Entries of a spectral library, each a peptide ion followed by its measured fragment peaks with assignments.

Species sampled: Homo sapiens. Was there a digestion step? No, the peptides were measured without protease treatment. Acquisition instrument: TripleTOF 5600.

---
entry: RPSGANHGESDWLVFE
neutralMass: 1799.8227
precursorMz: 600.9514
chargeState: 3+
mz: [120.079,148.062,295.126,375.128,554.749,583.287,583.296,583.307,704.314,704.321,704.354,720.356,753.877,906.415,1090.496,1108.458,1108.470,1108.493,1108.515,1108.528,1165.529,1200.696,1250.589,1266.552,1266.573,1266.589,1294.527,1294.547,1294.568,1294.588,1294.605,1379.670,1389.598,1407.654,1407.673,1506.648,1506.702,1506.727,1506.764,1653.809]
abundance: [847,171,1000,119,547,154,200,144,248,191,124,113,182,117,211,280,329,514,134,268,118,224,149,113,314,138,188,403,265,291,139,160,127,793,649,169,645,749,314,129]
label: ["F immonium","y1+","y2+",null,"b11++",null,"b6+",null,null,"b13++",null,"b7+","b14++","b9+","b11-H2O+",null,"b11+",null,null,null,null,null,null,null,"a12+",null,null,"b12+",null,null,null,null,"b13-H2O+","b13+",null,null,"b14+",null,null,"b15+"]
Posterior probability: 0.99

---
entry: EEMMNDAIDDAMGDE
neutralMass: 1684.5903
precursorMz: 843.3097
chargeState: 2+
mz: [148.060,203.071,230.075,231.066,246.083,253.115,256.095,259.089,263.091,284.093,301.117,304.094,320.102,344.186,361.120,373.144,387.127,390.137,401.234,415.138,427.220,433.142,451.157,492.165,603.203,644.271,689.261,728.257,750.285,752.262,759.326,804.262,821.288,827.343,846.374,903.973,917.363,1164.435,1235.446,1666.991]
abundance: [674,481,349,854,336,248,282,833,814,347,453,302,303,311,491,360,250,482,312,464,262,751,475,392,1000,335,251,248,346,404,245,351,471,412,285,270,362,451,656,278]
label: ["y1+","int(DD-CO)","int(ND)","int(DD)",null,null,null,"b2+","y2+",null,"int(NDA)","int(MGD)","y3+",null,"int(MND)",null,null,"b3+",null,null,null,"y4-H2O+","y4+","int(MMND)",null,null,null,null,null,"y7+",null,"b7-NH3+","b7+",null,null,null,"b8-NH3+","b10+","b11+",null]
Posterior probability: 0.99